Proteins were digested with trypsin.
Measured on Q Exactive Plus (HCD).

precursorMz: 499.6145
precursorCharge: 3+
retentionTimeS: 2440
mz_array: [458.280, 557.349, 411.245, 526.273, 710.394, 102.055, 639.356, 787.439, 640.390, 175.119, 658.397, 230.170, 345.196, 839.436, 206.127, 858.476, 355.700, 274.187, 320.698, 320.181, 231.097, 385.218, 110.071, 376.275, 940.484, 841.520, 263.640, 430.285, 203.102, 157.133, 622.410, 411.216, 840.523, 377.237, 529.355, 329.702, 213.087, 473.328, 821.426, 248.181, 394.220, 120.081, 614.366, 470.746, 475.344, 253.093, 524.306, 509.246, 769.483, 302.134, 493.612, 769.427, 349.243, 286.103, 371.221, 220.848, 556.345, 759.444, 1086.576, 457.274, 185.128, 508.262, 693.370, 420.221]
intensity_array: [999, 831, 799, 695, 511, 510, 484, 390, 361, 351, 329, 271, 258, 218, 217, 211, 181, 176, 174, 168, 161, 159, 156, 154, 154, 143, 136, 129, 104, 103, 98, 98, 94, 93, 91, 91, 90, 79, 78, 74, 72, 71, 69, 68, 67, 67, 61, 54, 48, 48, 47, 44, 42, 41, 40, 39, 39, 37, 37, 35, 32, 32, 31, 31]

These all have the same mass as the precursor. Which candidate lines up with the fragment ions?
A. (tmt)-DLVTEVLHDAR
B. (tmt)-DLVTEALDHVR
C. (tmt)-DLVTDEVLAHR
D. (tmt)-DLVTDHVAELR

B, that is, (tmt)-DLVTEALDHVR.

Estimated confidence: confident, 99%
Labelled peaks: b(2) = 458.280; b(3) = 557.349; y(3) = 411.245; y(4) = 526.273; y(6) = 710.394; imm(E) = 102.055; y(5) = 639.356; b(5) = 787.439; b(4)-H2O = 640.390; y(1) = 175.119; b(4) = 658.397; whole tag = 230.170; b(1) = 345.196; y(7) = 839.436; y(3)++ = 206.127; b(6) = 858.476; y(6)++ = 355.700; y(2) = 274.187; y(5)++ = 320.181; int TE = 231.097; imm(H) = 110.071; y(8) = 940.484; y(4)++ = 263.640; a(2) = 430.285; int TE-CO = 203.102; int AL-CO = 157.133; y(7)-H2O++ = 411.216; a(3) = 529.355; int TE-H2O = 213.087; y(7)-H2O = 821.426; y(3)-NH3 = 394.220; y(8)++ = 470.746; int DH = 253.093; y(4)-NH3 = 509.246; int TEA = 302.134; precursor-H2O+++ = 493.612; b(5)-H2O = 769.427; a(5) = 759.444; int AL = 185.128; y(4)-H2O = 508.262; y(6)-NH3 = 693.370; y(7)++ = 420.221